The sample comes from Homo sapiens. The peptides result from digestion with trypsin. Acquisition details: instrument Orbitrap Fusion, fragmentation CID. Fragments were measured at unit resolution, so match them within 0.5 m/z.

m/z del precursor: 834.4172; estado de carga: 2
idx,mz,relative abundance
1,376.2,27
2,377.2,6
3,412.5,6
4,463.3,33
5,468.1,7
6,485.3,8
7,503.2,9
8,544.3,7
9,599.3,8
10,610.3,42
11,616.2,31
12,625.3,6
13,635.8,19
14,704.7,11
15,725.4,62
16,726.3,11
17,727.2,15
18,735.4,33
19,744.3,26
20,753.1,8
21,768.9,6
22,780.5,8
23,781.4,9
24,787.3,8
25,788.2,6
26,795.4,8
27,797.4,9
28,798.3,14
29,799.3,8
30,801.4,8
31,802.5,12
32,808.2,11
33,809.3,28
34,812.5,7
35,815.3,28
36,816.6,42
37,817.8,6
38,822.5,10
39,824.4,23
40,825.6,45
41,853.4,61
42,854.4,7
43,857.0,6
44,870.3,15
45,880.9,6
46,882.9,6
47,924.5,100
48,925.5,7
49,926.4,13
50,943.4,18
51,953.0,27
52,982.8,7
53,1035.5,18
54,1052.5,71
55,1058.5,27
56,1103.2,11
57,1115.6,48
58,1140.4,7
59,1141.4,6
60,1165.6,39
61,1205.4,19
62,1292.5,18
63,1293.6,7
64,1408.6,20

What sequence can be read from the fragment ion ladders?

Precursor record: m/z 834.4172 | charge 2+ | neutral mass 1666.820 Da.

y-ion ladder, read starting at the C-terminus, from H2O plus a proton (19.018):
y1 376.2: +357.2 = K(+229.16)
y2 463.3: +87.1 = S
y3 610.3: +147.0 = F
y4 725.4: +115.1 = D
y5 853.4: +128.0 = Q
y6 924.5: +71.1 = A
y7 1052.5: +128.0 = Q
y8 1165.6: +113.1 = L/I
y10 1408.6: +243.0 = maybe D + Q, or E + N, or G + W, or R + S; order not shown
MH+ minus the last y ion: 259.2 = maybe C(+57.02) + V, or M + Q; order not shown

Start at 1.007 (a proton) and follow the b series from the N-terminus:
b? 503.2: +502.2 = an unread stretch
b? 616.2: +113.0 = L/I
b? 744.3: +128.1 = Q
b? 815.3: +71.0 = A
b? 943.4: +128.1 = Q
b? 1058.5: +115.1 = D
b? 1205.4: +146.9 = F
b? 1292.5: +87.1 = S
What remains between the final b ion and the whole peptide (MH+, less water)? 357.3 = K(+229.16)

Reading, N- to C-terminus: [259.2][243.0]LQAQDFSK[TMT6plex] (unresolved stretches are given as masses). Any L could be I.

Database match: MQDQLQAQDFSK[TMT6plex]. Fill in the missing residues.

Gap 259.2 -> MQ (259.099)
Gap 243.0 -> DQ (243.086)
Total: 1666.819 Da calculated, 1666.820 Da from the precursor.

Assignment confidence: 0.99
Peaks accounted for: y_1 at 376.2, y_1 isotope at 377.2, y_2 at 463.3, b_4-H2O at 485.3, b_4 at 503.2, b_5-NH3 at 599.3, y_3 at 610.3, b_5 at 616.2, y_4 at 725.4, b_6-NH3 at 727.2, b_6 at 744.3, y_11(2+) at 768.9, a_7 at 787.3, b_7-NH3 at 798.3, b_7-NH3 isotope at 799.3, b_7 at 815.3, precursor-H2O(2+) at 825.6, y_5 at 853.4, y_5 isotope at 854.4, y_6 at 924.5, y_6 isotope at 925.5, b_8-NH3 at 926.4, b_8 at 943.4, y_7-NH3 at 1035.5, y_7 at 1052.5, b_9 at 1058.5, y_8 at 1165.6, b_10 at 1205.4, b_11 at 1292.5, y_10 at 1408.6